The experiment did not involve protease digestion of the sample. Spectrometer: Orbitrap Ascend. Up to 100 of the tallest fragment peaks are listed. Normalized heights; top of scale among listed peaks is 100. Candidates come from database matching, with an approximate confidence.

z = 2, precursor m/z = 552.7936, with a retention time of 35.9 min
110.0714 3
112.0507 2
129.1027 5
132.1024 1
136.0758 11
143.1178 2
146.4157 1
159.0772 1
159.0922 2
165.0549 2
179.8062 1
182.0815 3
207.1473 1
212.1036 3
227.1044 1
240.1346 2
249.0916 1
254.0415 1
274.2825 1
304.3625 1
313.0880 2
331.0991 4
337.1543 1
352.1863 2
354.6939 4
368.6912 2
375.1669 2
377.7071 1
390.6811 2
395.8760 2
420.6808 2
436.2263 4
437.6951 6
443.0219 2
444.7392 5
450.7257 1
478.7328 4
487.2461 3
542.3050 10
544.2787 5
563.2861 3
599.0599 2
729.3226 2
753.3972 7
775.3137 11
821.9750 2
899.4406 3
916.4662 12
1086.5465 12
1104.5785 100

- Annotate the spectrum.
    132.1024 y1
  352.1863 y3
  563.2861 y5
  542.3050 b4
  753.3972 b6
  916.4662 b7
  487.2461 b8(2+)
  368.6912 b6-17(2+)
  899.4406 b7-17
  478.7328 b8-17(2+)
  544.2787 p-17(2+)
  1104.5785 p
  375.1669 int. PNY
  136.0758 imm(Y)

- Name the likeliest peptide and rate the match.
  REKQPNYGL - fairly high, 95%

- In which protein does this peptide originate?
  Bone morphogenetic protein 4 (BMP4, P12644), residues 226 to 234.